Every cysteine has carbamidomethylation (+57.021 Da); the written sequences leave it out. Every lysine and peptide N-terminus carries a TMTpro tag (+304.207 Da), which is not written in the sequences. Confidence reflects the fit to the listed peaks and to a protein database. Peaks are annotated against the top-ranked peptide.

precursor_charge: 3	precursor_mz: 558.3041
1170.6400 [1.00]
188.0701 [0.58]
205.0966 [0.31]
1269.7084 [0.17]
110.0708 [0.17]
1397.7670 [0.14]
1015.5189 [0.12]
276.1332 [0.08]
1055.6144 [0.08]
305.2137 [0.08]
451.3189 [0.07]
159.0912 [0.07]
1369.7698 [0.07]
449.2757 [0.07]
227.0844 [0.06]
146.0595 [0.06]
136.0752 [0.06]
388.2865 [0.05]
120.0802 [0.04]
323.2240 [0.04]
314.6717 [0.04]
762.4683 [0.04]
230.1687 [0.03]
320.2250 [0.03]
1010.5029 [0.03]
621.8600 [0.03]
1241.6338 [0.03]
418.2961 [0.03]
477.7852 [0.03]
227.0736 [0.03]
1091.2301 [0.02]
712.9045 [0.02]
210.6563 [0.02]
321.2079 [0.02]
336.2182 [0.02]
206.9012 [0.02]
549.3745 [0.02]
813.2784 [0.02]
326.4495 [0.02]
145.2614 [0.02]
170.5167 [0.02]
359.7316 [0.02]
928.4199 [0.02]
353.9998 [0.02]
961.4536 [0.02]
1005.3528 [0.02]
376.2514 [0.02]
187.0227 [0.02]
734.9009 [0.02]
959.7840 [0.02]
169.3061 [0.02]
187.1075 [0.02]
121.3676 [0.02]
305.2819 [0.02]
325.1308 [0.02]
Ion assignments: y(1) at 205.10, y(2) at 276.13, b(2) 2+ at 449.28, b(3) 2+ at 477.79, b(4) at 1055.61, b(5) at 1170.64, b(6) at 1269.71, b(7) at 1397.77, b(8) 2+ at 734.90, a(7) at 1369.77, Imm-W at 159.09, tag ion at 305.21
Proposed sequence: CKGTDVQAW 0.99
PTMs: only the fixed ones
Chemical formula: C61[13C]14H119N15[15N]4O21S
Matched intensity: 52%
Backbone bonds with an ion: 7 of 8
Observed mass: 1671.890 Da

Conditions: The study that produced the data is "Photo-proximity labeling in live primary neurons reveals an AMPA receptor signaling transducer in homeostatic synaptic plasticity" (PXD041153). The sample material stems from Rattus norvegicus. Recorded for this sample: material: primary neurons. The proteins had been digested by trypsin. Mass spectrometer: Orbitrap Exploris 480. Processing: isotope clusters collapsed and converted to charge 1; other peaks left as measured.